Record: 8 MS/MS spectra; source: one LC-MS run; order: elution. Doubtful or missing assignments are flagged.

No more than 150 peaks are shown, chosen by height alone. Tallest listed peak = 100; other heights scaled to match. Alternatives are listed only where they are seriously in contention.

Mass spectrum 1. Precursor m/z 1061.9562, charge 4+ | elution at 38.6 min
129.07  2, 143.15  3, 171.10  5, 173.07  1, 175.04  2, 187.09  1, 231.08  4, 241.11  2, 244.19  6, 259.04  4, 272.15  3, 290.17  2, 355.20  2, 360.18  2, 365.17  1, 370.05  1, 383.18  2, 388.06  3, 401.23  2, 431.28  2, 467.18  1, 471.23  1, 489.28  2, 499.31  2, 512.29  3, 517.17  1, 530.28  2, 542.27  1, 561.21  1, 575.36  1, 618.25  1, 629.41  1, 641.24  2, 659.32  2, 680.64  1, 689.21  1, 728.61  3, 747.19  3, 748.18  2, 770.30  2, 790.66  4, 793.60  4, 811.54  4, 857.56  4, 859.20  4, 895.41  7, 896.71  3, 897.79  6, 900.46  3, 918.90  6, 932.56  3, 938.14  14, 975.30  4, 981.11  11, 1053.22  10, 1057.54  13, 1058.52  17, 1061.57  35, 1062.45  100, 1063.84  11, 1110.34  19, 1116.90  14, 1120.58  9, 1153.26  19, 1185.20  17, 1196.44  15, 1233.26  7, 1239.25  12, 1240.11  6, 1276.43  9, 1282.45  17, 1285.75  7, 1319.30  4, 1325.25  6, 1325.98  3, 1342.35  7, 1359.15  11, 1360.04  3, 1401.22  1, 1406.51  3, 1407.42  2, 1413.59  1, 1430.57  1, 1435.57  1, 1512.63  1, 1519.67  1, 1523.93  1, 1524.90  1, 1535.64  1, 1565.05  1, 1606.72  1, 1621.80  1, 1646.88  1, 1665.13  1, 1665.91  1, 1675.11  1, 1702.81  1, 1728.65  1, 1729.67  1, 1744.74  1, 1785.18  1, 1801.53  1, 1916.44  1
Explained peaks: y2 = 244.19 | y3++ = 187.09 | y5 = 542.27 | y7 = 728.61 | y7++ = 365.17 | y8 = 857.56 | y14++ = 793.60 | y20++ = 1120.58 | y21++ = 1185.20 | y21+++ = 790.66 | y24++ = 1342.35 | y24+++ = 895.41 | y26+++ = 938.14 | y27+++ = 981.11 | y31+++ = 1153.26 | y33+++ = 1239.25 | y35+++ = 1325.25 | b2 = 171.10 | b3 = 272.15 | b4 = 401.23 | b5 = 530.28 | b6 = 659.32 | y1-H2O = 129.07 | y3-NH3 = 355.20 | b4-H2O = 383.18 | b5-H2O = 512.29 | b6-H2O = 641.24 | b7-H2O = 770.30 | a2 = 143.15 | parent-H2O++++ = 1057.54
Top hit: VATEEEEEEEEEGANSIEDSNSNHGNRNTWEGEIGQPK via the M+1 peak (confidence 0.55) / VATEEEEEEEEEGAN[+0.9840]SIEDSNSNHGNRNTWEGEIGQPK (confidence 0.15) / VATEEEEEEEEEGANSIEDSN[+0.9840]SNHGNRNTWEGEIGQPK (confidence 0.05)

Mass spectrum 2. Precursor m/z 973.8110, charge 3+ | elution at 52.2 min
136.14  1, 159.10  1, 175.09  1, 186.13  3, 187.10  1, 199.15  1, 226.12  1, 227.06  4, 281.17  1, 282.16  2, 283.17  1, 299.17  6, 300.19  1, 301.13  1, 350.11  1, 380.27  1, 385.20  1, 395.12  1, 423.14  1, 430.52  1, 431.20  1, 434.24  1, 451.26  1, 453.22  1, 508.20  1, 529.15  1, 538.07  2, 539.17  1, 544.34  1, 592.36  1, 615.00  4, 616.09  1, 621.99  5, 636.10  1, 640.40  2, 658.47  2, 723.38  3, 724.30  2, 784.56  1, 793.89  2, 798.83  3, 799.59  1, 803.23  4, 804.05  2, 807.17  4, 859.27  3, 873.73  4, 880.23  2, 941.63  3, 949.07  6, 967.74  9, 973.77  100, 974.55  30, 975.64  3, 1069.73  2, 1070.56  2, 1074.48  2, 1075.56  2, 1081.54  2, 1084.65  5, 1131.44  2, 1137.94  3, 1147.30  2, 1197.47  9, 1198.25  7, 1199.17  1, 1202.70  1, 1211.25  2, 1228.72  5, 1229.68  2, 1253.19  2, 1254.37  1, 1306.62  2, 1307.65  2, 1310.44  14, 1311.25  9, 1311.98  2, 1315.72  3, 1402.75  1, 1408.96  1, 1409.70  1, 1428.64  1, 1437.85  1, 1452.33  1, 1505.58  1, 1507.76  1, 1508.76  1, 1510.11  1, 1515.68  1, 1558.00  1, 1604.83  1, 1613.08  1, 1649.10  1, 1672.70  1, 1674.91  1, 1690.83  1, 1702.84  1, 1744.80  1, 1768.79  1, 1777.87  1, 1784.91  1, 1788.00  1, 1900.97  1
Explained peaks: y1 = 175.09 | y3 = 451.26 | y3++ = 226.12 | y4 = 508.20 | y6 = 723.38 | y10 = 1131.44 | y11 = 1228.72 | y11++ = 615.00 | y12 = 1315.72 | y12++ = 658.47 | y15++ = 807.17 | y22++ = 1211.25 | y24++ = 1310.44 | b10 = 1081.54 | b15 = 1604.83 | b15++ = 803.23 | y3-NH3 = 434.24 | b4-H2O = 380.27 | b15-H2O++ = 793.89 | a2 = 159.10 | y6 13C = 724.30 | y11 13C = 1229.68
Top hit: DANPTPTRDLPQ[+0.9840]PSLSPASLHSQGFER (confidence 0.90)
Modified residues: deamidation on Q12 | Calculated monoisotopic mass: 2918.4159 Da | Protein's organism: Mus musculus

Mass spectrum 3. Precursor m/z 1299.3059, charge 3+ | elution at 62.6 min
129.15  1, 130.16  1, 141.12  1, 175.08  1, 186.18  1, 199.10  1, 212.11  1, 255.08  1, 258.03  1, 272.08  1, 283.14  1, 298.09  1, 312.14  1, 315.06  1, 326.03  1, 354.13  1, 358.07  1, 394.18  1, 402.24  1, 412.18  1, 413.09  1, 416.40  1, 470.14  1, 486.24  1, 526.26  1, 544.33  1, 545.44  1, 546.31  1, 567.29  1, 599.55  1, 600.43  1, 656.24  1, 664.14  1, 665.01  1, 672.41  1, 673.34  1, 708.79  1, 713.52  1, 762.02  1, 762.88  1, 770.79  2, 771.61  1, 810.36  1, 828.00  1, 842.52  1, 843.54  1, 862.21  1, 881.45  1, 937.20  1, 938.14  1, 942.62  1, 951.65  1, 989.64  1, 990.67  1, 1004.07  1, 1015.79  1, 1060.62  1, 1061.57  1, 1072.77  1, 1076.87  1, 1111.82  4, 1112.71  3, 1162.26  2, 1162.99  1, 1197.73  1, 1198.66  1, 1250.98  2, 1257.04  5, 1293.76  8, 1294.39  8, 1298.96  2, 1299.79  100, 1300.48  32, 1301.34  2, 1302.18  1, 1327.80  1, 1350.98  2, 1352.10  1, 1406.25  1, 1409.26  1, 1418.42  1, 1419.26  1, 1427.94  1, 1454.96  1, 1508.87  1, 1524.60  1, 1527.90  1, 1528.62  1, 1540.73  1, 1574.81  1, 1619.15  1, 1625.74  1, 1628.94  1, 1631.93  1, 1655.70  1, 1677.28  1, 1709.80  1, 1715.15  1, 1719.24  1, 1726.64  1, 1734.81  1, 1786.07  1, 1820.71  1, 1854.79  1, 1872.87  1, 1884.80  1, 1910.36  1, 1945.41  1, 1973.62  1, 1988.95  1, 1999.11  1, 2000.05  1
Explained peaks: y3 = 416.40 | y4 = 544.33 | y5 = 672.41 | y7 = 842.52 | y8 = 989.64 | y9 = 1060.62 | y10 = 1197.73 | y10++ = 599.55 | y11++ = 664.14 | y12++ = 713.52 | y13++ = 770.79 | y16++ = 937.20 | y31+++ = 1162.26 | b3 = 212.11 | b4 = 283.14 | b5 = 412.18 | b15++ = 762.02 | b27++ = 1418.42 | y1-H2O = 129.15 | b5-H2O = 394.18 | b27-H2O++ = 1409.26 | b5 13C = 413.09 | y5 13C = 673.34 | y7 13C = 843.54 | y9 13C = 1061.57 | y10 13C = 1198.66
Top hit: GGPAEGQLQENDRVAMVNGVSMDNVEHAFAVQQLRK via the M+1 peak (confidence 0.40) / GGPAEGQLQENDRVAMVNGVSMDN[+0.9840]VEHAFAVQQLRK (confidence 0.25) / GGPAEGQLQENDRVAMVN[+0.9840]GVSMDNVEHAFAVQQLRK (confidence 0.15)

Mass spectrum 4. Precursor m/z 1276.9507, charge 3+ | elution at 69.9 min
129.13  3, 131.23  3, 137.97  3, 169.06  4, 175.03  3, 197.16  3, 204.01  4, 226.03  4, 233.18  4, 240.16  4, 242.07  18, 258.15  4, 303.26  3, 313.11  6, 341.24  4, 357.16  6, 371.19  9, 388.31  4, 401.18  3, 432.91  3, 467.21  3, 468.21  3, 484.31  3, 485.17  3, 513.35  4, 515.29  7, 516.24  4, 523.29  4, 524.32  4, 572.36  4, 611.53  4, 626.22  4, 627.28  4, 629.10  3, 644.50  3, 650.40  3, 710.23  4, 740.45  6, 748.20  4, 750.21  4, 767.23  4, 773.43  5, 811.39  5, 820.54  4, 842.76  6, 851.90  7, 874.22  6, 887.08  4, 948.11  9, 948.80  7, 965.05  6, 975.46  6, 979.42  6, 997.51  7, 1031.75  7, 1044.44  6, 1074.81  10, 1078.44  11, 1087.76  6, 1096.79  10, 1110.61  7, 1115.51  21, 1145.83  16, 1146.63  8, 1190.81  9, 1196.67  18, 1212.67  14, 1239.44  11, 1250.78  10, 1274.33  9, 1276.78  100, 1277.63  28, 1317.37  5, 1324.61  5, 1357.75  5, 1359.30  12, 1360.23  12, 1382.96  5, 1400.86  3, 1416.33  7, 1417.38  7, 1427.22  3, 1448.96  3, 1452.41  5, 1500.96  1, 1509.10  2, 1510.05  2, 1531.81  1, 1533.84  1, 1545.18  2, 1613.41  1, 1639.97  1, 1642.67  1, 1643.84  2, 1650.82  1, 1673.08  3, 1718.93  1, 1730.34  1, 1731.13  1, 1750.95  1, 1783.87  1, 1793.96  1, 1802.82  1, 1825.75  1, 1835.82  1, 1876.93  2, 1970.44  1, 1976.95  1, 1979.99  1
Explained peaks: y5 = 515.29 | y5++ = 258.15 | y6 = 644.50 | y7 = 773.43 | y15 = 1531.81 | y20++ = 1031.75 | y21++ = 1074.81 | y22++ = 1110.61 | y23++ = 1145.83 | y25++ = 1239.44 | y26++ = 1274.33 | y30++ = 1452.41 | y31++ = 1510.05 | y32++ = 1545.18 | y34+++ = 1096.79 | y35++ = 1673.08 | y35+++ = 1115.51 | y36++ = 1730.34 | y37+++ = 1196.67 | b3 = 242.07 | b5 = 485.17 | b8 = 740.45 | b9 = 811.39 | b11 = 997.51 | y3-H2O = 313.11 | y4-NH3 = 401.18 | y31-H2O++ = 1500.96 | b5-H2O = 467.21 | b5-NH3 = 468.21 | b6-H2O = 524.32 | b11-H2O = 979.42 | b20-NH3 = 1750.95 | a15 = 1324.61
Top hit: GALQDGPTADANGLASVAASSAERSPGTSMN[+0.9840]GLEEPSIAK (confidence 0.80)

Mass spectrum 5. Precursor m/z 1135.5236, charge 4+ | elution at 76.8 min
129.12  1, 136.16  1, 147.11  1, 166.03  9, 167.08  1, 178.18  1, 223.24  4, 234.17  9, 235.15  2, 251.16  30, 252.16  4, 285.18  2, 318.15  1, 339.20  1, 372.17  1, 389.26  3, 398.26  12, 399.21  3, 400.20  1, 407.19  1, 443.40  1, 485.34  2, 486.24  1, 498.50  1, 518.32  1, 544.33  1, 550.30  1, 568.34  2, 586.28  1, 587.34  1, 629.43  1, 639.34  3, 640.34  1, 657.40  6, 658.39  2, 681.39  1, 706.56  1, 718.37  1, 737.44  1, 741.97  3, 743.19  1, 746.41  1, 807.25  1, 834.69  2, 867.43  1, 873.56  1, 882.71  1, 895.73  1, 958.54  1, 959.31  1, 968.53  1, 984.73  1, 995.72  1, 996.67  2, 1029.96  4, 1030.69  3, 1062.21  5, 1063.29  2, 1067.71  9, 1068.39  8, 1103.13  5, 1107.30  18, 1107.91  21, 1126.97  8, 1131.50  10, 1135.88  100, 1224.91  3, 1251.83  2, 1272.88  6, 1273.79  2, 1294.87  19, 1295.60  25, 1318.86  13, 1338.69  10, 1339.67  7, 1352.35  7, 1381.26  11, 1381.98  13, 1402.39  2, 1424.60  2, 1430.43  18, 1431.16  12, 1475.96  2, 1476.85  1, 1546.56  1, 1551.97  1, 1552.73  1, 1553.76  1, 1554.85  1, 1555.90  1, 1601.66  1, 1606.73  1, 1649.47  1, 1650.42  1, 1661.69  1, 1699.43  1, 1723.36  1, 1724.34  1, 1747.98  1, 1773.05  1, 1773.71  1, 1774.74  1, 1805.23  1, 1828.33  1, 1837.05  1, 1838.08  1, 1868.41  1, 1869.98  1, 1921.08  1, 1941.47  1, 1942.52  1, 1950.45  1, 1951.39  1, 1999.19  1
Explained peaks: y1 = 147.11 | y3 = 389.26 | y4 = 518.32 | y5 = 681.39 | y8 = 968.53 | y12 = 1338.69 | y19+++ = 741.97 | y24++ = 1430.43 | y31+++ = 1224.91 | y33+++ = 1294.87 | y35+++ = 1352.35 | y36+++ = 1381.26 | y38+++ = 1475.96 | b2 = 251.16 | b3 = 398.26 | b4 = 485.34 | b5 = 586.28 | b6 = 657.40 | b8 = 867.43 | b9 = 995.72 | b9++ = 498.50 | b27+++ = 1067.71 | y1-H2O = 129.12 | y3-NH3 = 372.17 | y19-H2O++ = 1103.13 | b5-H2O = 568.34 | b6-H2O = 639.34 | a2 = 223.24 | a6 = 629.43 | b4-H2O++ or b2-NH3 = 234.17 | imm Y = 136.16 | b3 13C = 399.21 | b4 13C = 486.24 | b6-H2O 13C = 640.34 | b6 13C = 658.39 | y12 13C = 1339.67
Top hit: IHFSTAPIQVFSTYSNEDYDRRNEDVDPMAASAEYELEK via the M+1 peak (confidence 0.40) / IHFSTAPIQVFSTYSNEDYDRRN[+0.9840]EDVDPMAASAEYELEK (confidence 0.25) / IHFSTAPIQVFSTYSN[+0.9840]EDYDRRNEDVDPMAASAEYELEK (confidence 0.10)

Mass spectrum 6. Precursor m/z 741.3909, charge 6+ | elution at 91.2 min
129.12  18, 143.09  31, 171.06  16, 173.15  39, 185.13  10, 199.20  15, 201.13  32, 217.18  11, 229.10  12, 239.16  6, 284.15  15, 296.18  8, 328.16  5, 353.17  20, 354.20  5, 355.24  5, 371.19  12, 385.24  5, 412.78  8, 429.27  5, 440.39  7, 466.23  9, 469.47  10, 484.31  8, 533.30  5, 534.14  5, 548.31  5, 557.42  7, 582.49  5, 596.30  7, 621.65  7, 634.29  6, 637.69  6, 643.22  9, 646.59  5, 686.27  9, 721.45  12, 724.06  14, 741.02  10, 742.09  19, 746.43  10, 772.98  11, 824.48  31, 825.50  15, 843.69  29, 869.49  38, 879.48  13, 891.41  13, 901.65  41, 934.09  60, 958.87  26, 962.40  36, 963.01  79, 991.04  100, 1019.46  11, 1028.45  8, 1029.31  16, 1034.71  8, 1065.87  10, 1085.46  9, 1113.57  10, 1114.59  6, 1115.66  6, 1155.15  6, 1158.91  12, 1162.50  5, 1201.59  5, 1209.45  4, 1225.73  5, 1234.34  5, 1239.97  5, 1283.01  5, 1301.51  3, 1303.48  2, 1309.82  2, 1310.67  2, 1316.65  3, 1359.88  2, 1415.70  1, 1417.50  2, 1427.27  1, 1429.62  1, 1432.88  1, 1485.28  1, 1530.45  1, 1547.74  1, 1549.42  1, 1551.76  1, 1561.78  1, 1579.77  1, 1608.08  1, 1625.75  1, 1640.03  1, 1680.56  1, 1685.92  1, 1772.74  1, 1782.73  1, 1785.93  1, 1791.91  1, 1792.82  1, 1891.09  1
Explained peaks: y3 = 385.24 | y7 = 879.48 | y7++ = 440.39 | y9 = 1113.57 | y9++ = 557.42 | y10++ = 621.65 | y12++ = 721.45 | y14++ = 843.69 | y18++ = 1085.46 | y19++ = 1158.91 | y19+++ = 772.98 | y20++ = 1209.45 | y31+++ = 1201.59 | b2 = 171.06 | b4 = 371.19 | b5 = 484.31 | b15 = 1625.75 | b26+++ = 963.01 | y1-H2O = 129.12 | b4-H2O = 353.17 | b5-H2O = 466.23 | a2 = 143.09 | y2 or b3 = 284.15 | b4-H2O 13C = 354.20 | y9 13C = 1114.59
Top hit: GIISILDEECLRPGEATDLTFLEKLEDTVKPHPHFLTHK via the M+1 peak (confidence 0.99)
Modified residues: none | Calculated monoisotopic mass: 4441.2992 Da | Protein's organism: Mus musculus

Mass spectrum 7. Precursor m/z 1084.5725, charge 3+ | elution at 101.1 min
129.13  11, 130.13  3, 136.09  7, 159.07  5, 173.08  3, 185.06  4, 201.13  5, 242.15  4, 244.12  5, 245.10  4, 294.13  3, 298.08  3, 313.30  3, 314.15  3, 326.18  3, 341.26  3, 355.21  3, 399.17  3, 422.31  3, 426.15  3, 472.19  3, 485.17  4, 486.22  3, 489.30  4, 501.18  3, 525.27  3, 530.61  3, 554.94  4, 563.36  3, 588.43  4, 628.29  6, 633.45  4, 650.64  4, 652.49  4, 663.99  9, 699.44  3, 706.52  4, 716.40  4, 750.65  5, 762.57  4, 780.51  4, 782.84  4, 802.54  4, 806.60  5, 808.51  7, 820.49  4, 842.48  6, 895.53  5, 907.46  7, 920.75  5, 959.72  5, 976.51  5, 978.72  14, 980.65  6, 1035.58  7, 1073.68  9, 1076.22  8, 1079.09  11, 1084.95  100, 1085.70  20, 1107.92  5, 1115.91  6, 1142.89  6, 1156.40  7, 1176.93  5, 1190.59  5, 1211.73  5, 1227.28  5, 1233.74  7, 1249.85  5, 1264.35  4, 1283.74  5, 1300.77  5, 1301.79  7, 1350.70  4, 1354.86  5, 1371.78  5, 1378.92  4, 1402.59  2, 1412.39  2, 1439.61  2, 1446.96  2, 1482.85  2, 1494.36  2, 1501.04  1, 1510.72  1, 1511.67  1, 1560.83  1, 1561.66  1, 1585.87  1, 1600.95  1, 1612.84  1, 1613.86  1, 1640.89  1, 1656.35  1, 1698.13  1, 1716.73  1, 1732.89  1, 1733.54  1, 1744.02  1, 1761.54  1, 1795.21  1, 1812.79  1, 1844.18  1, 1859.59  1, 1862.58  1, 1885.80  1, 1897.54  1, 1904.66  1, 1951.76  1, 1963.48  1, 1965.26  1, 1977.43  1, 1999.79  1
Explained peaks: y4 = 489.30 | y5 = 588.43 | y6 = 716.40 | y9 = 1073.68 | y11 = 1300.77 | y12 = 1371.78 | y13++ = 750.65 | y14 = 1612.84 | y16++ = 907.46 | b2 = 242.15 | b5 = 525.27 | b6++ = 314.15 | b8 = 842.48 | b12++ = 663.99 | b13 = 1439.61 | b14 = 1510.72 | b15++ = 820.49 | b18 = 1951.76 | b18++ = 976.51 | y1-H2O = 129.13 | y4-NH3 = 472.19 | y13-NH3 = 1482.85 | b14 13C = 1511.67
Top hit: KLD[-18.0106]GETTDLQDQIAELQAQVDELKVQLTK (confidence 0.35) / KLDGE[-18.0106]TTDLQDQIAELQAQVDELKVQLTK (confidence 0.20) / KLDGETTD[-18.0106]LQDQIAELQAQVDELKVQLTK (confidence 0.10) / KLDGET[-18.0106]TDLQDQIAELQAQVDELKVQLTK (confidence 0.05)
Same sequence; the site is what is uncertain.

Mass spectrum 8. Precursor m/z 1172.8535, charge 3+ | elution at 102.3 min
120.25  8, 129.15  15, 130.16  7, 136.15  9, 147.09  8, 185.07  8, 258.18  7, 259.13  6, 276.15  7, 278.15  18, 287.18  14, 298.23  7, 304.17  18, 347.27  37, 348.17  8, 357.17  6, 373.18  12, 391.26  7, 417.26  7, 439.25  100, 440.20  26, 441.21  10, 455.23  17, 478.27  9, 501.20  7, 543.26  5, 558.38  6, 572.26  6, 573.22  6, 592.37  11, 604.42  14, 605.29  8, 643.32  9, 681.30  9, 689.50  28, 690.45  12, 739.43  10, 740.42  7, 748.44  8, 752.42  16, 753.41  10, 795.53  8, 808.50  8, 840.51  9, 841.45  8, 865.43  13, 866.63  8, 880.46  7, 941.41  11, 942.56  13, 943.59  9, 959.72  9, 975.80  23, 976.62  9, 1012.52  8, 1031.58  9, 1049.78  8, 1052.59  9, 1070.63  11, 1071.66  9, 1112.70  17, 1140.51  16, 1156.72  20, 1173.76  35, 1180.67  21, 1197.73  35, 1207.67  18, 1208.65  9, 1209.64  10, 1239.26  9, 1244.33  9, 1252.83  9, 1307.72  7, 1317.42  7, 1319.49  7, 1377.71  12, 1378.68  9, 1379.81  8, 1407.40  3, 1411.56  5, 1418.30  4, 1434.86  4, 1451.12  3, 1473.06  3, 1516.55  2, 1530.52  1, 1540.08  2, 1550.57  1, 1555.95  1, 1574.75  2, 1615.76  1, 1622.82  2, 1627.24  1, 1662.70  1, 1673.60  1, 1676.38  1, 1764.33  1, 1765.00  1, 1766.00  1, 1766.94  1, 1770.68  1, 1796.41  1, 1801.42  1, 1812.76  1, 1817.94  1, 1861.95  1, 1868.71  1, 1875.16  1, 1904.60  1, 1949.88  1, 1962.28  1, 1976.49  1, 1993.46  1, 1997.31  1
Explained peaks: y1 = 147.09 | y2 = 278.15 | y3 = 391.26 | y4 = 478.27 | y5 = 592.37 | y6 = 739.43 | y7 = 840.51 | y8 = 941.41 | y10 = 1207.67 | y10++ = 604.42 | y12 = 1377.71 | y12++ = 689.50 | y24++ = 1407.40 | b2 = 304.17 | b12++ = 752.42 | b16 = 1949.88 | y1-H2O = 129.15 | y3-H2O = 373.18 | y9-H2O = 1052.59 | b2-NH3 = 287.18 | a2 = 276.15 | b16++ or b25+++ = 975.80 | y9 or b18++ = 1070.63 | parent-H3PO4+++ = 1140.51 | y10 13C = 1208.65 | y12 13C = 1378.68
Top hit: FRCPEALFQPS[+79.9663]FLGM[+15.9949]ESCGIHETTFNSIMK (confidence 0.70) / FRCPEALFQPSFLGM[+15.9949]ES[+79.9663]CGIHETTFNSIMK (confidence 0.15)
Same sequence; the site is what is uncertain.

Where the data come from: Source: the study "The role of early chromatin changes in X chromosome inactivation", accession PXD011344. The sample material stems from Mus musculus. Proteins were digested with trypsin. Mass spectrometer: Orbitrap Fusion. Fragmentation method: HCD. Fragment m/z values are accurate only to about 0.5.